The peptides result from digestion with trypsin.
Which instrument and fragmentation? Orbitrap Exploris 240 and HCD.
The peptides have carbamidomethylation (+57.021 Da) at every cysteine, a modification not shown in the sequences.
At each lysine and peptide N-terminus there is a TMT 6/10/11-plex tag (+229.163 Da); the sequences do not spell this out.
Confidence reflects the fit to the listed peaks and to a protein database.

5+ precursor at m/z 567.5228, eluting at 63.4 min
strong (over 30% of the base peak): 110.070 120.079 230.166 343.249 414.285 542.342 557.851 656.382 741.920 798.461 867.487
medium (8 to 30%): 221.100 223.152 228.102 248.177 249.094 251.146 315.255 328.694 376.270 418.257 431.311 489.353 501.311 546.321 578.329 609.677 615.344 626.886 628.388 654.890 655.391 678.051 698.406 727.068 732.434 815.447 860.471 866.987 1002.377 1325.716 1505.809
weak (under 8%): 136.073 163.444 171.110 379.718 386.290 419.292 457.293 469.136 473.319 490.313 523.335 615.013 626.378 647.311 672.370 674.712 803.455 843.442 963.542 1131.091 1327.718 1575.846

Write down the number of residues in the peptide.
Number of residues: 21.

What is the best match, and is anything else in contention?
- IAQNFGLQHLSSGHLLRENLK, probability 99%

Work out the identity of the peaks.
- imm F, 120.079
- imm H, 110.070
- y11^2, 741.920
- b3, 542.342
- b4, 656.382
- b2, 414.285
- y12^2, 798.461
- b1, 343.249
- y7^2, 557.851
- cleaved tag, 230.166
- y1, 376.270
- y10^2, 698.406
- y13^2, 866.987
- a1, 315.255
- y6^2, 501.311
- int. HL-28, 223.152
- y4, 732.434
- y9^2 isotope, 655.391
- a4, 628.388
- int. HL, 251.146
- y13^3, 578.329
- b6, 860.471
- y9^2, 654.890
- y2, 489.353
- y8^2, 626.378
- b6-17, 843.442
- int. GL, 171.110
- b5, 803.455
- a2, 386.290

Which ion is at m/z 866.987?
That's y13^2 at m/z 866.987, in other words the last 13 residues (HLSSGHLLRENLK), charge 2+.

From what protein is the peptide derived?
Adenylate kinase 4, mitochondrial (Ak4, Q9WUR9), residues 25 to 45.

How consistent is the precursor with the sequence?
From the calculated m/z, 567.5298, an error of -12.4 ppm follows.